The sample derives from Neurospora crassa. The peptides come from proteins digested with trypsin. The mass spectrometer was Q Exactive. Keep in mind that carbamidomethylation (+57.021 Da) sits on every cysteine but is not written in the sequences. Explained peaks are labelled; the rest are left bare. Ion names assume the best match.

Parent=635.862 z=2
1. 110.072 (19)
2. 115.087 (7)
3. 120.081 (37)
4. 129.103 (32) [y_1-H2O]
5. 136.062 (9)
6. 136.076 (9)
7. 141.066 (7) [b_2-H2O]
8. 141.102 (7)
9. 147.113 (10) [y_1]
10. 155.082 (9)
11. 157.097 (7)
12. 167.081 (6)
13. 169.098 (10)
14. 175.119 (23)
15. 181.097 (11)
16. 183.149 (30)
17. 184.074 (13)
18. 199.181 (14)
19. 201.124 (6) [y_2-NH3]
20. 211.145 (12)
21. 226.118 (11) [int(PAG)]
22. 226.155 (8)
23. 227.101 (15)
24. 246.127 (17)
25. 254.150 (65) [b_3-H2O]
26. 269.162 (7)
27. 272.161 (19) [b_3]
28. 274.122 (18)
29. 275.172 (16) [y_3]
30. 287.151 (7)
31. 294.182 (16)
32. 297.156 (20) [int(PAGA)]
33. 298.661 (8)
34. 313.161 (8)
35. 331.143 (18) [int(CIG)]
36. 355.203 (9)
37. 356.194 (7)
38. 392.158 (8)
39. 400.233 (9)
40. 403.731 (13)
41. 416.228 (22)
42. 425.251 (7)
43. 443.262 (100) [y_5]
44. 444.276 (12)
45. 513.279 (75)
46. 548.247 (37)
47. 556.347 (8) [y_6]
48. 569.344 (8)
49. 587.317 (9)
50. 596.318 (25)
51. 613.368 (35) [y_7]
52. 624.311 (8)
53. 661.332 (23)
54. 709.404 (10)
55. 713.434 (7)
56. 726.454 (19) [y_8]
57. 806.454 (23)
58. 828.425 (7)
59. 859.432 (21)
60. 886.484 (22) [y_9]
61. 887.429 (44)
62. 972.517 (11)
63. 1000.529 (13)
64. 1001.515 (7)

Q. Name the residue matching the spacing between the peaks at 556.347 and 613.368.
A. Peak-to-peak difference 57.021; matches glycine (G), residue mass 57.021.

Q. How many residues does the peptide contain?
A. Peptide length = 13 residues.

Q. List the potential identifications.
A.
  GTIICIGLPAGAK: 0.99